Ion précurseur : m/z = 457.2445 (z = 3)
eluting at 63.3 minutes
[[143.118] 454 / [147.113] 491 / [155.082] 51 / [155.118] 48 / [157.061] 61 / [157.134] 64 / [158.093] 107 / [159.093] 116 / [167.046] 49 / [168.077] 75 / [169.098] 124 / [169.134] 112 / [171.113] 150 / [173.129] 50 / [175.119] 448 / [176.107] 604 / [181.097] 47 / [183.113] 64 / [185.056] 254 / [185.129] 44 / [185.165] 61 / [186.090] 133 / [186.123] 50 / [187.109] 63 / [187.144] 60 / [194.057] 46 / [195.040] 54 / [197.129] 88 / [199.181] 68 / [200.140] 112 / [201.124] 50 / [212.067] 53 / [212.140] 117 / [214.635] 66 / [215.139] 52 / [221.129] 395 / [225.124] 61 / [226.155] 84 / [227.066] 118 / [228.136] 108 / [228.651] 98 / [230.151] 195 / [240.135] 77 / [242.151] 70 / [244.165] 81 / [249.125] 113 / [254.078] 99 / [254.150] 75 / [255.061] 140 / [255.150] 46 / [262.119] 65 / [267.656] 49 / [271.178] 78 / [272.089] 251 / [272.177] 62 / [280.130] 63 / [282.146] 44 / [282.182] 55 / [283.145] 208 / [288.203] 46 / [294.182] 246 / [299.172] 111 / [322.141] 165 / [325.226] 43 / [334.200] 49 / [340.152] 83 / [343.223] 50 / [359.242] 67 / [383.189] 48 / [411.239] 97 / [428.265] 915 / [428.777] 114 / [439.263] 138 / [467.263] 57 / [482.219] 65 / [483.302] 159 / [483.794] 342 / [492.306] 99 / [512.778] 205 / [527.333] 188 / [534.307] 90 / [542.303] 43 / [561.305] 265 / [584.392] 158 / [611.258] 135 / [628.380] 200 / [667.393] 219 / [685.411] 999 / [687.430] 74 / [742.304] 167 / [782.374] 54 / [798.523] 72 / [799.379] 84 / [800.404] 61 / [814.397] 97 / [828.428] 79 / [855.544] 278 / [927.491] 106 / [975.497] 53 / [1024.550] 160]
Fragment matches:
* 147.113 = y1
* 294.182 = y2
* 221.129 = y3 2+
* 542.303 = y4
* 927.491 = y7
* 1024.550 = y8
* 512.778 = y8 2+
* 561.305 = y9 2+
* 249.125 = b2
* 828.428 = b7
* 782.374 = y6-NH3
Peptide matches:
1) FTPPKQETFFK (prob. 99%)
Mods: none; Bond coverage: 7 of 10; Measured neutral mass: 1368.712 Da; Order not fixed by the main ion series: F1-T2, K5-E7

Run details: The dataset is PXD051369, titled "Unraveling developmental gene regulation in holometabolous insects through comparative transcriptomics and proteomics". The analysed material came from Bombyx mori. Experimental condition: material: whole animal; time: pupa, day 3 post-pupation; stage: pupa. Proteins were subjected to digestion with trypsin. Recorded with HCD fragmentation (instrument: Orbitrap Exploris 480).